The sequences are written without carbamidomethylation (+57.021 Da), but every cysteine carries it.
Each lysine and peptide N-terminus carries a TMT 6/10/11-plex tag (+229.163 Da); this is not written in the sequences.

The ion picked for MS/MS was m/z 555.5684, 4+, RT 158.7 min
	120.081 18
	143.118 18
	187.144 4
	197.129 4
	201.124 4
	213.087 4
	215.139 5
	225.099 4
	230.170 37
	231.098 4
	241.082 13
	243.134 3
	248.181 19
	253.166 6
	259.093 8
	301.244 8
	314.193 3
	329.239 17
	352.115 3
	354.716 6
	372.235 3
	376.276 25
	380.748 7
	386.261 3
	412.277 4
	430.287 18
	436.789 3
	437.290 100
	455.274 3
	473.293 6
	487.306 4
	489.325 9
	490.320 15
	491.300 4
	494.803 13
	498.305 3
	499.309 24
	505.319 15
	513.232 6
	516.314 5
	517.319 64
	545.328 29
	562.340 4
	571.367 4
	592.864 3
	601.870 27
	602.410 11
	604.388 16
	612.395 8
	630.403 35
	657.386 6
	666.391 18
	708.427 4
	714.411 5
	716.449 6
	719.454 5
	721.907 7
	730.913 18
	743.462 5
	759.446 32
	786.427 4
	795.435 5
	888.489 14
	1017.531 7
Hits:
* VTSLEEELTDLRVEK, 0.99
Modifications: only the fixed ones | Elemental formula: C91[13C]8H169N21[15N]2O33 | Theoretical neutral mass: 2218.2462 Da | Precursor error: -0.8 ppm | Matched intensity: 81% | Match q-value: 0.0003 | Observed mass: 2218.244 Da | Stretches of unproven order: none
Identified fragments: int LT-CO at 187.14, int LT-H2O at 197.13, int SL at 201.12, int LT at 215.14, tag ion at 230.17, int EE-CO at 231.10, int EE-H2O at 241.08, int LE at 243.13, y2²⁺ at 253.17, int EE at 259.09, a1 at 301.24, b1 at 329.24, y4-NH3²⁺ at 372.24, y1 at 376.28, y4²⁺ at 380.75, b2-H2O at 412.28, b2 at 430.29, y5²⁺ at 437.29, y2-H2O at 487.31, a3 at 489.33, y6²⁺ at 494.80, int LRVE at 498.31, b3-H2O at 499.31, y2 at 505.32, b3 at 517.32, y7²⁺ at 545.33, y8-H2O²⁺ at 592.86, y8²⁺ at 601.87, a4 at 602.41, y3 at 604.39, b4-H2O at 612.40, b4 at 630.40, y9-H2O²⁺ at 657.39, y9²⁺ at 666.39, y10-H2O²⁺ at 721.91, y10²⁺ at 730.91, y4-NH3 at 743.46, b5 at 759.45, y11-H2O²⁺ at 786.43, y11²⁺ at 795.44, b6 at 888.49, b7 at 1017.53

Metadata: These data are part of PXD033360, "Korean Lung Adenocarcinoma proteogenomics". Organism of origin: Homo sapiens. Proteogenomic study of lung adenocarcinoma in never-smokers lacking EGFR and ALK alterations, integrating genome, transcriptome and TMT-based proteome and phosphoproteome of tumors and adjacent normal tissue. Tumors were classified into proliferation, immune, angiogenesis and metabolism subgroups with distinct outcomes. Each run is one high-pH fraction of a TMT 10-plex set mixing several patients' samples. The sample: material: lung tissue; clinical group: never-smoker lung adenocarcinoma without EGFR or ALK alteration; extract: tryptic peptides, high-pH reversed-phase fraction, global proteome; fraction: 6. Proteins were proteolysed with trypsin. Fragment spectra were generated by HCD and measured on Q Exactive.